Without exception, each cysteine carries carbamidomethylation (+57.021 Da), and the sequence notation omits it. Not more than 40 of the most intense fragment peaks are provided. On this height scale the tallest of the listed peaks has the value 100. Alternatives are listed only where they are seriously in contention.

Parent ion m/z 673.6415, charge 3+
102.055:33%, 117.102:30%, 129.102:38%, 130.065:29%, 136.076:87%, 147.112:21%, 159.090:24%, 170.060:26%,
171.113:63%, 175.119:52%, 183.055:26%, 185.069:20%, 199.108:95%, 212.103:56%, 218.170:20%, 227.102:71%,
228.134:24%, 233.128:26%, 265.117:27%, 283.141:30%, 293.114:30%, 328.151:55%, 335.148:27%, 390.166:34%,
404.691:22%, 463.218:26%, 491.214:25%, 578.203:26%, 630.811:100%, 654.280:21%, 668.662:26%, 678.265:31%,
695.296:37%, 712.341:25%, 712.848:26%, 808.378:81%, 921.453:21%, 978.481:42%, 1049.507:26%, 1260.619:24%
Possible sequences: unknown
Observed mass: 2017.903 Da

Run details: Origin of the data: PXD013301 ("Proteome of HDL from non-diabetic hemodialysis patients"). The sample analysed here came from Homo sapiens. The study characterises the protein composition of HDL particles isolated from plasma of non-diabetic hemodialysis patients and compares it with HDL from healthy potential kidney donors. Label-free quantification identifies HDL proteins that are more or less abundant in hemodialysis patients. Sample conditions: material: HDL from plasma; clinical group: healthy control (potential kidney donor). Peptides were produced with trypsin as the protease. Measurements were performed with Q Exactive as the instrument.